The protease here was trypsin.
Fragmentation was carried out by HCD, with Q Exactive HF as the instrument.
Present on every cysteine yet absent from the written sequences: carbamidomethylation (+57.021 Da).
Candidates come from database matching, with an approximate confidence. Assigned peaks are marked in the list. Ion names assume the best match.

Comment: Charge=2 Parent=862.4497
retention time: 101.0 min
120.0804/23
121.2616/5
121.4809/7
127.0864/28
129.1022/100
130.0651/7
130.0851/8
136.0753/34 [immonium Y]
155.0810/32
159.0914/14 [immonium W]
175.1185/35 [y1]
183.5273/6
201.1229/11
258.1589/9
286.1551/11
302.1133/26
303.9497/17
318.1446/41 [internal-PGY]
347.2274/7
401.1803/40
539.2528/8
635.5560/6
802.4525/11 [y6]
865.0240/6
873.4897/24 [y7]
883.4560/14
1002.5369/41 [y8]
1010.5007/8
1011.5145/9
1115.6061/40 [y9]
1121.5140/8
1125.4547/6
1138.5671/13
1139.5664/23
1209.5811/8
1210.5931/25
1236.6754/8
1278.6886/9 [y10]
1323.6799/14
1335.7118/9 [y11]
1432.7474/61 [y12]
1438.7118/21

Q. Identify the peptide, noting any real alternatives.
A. YKPGYLEATLNWLR (confidence 98%)

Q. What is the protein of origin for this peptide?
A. inorganic diphosphatase (PPA2, A0ABI7ZF46), residues 232 to 245.

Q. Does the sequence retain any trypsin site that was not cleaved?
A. Zero missed sites.

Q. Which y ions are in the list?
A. y1, y6, y7, y8, y9, y10, y11 and y12.

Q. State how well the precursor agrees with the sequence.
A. The calculated m/z is 862.4619, so the error is -14.2 ppm.